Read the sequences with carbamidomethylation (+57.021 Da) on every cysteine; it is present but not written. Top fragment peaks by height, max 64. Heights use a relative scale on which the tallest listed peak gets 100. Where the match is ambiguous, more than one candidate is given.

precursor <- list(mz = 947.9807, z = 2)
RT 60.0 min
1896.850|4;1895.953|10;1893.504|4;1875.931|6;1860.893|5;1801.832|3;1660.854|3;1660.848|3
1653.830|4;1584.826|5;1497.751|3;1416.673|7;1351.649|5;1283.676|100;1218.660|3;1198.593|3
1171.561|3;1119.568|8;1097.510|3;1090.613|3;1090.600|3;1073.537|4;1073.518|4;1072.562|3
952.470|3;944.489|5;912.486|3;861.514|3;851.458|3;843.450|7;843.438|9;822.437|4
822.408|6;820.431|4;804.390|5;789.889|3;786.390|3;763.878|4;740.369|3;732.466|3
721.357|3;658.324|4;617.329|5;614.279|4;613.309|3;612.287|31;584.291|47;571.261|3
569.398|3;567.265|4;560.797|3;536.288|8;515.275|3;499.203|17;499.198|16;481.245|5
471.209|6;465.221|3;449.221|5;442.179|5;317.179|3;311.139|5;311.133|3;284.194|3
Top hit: FYMGIPIETPIELEDK
Certainty: high
Elemental formula: C88H135N17O27S; Monoisotopic mass: 1893.9434 Da; Error: +1.8 ppm
Interpreted peaks: 1283.676 = y11, 584.291 = a5, 612.287 = b5, 499.203 = b4, 843.450 = y7, 471.209 = a4, 442.179 = b3, 1584.826 = y14, 311.139 = b2, 944.489 = y8, 1073.537 = y9, 465.221 = internal YMGI

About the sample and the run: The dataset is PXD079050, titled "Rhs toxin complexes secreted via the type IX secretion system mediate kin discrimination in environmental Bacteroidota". The sample was taken from Chryseobacterium nematophagum. Experimental condition: material: culture supernatant (secreted proteins); time: overnight culture; extract: TCA precipitation. Peptides were generated by digestion with trypsin. The spectra were recorded on timsTOF HT.